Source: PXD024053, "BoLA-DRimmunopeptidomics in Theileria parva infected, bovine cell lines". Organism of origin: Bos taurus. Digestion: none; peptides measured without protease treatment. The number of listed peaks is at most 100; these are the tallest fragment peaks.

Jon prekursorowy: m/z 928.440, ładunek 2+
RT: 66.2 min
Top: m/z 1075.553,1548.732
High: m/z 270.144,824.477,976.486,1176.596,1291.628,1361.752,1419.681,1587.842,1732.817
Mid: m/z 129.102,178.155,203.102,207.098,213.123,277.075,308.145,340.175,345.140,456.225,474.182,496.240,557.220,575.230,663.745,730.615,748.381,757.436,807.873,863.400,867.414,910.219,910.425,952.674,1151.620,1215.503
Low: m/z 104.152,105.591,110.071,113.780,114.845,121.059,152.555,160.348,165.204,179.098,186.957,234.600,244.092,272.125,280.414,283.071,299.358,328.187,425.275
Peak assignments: TT internal (203.102); y2 (207.098); DQ internal (244.092); y3 (308.145); DLV internal (328.187); TDQ internal (345.140); TDQE internal (474.182); b6 (748.381); b7 (863.400); b15-NH3++ (867.414); b8 (976.486); b9 (1075.553); b10 (1176.596); b11 (1291.628); b12 (1419.681); b13 (1548.732); b15-H2O (1732.817)
Proposed sequence: APFRFEDLVTDQETTS [firm, 99%]
Modifications: none | Molecular formula: C81H122N20O30 | Backbone bonds with an ion: 9 of 15 | Source protein: CRTAM protein (CRTAM, A7YWT5) | Location: 209-224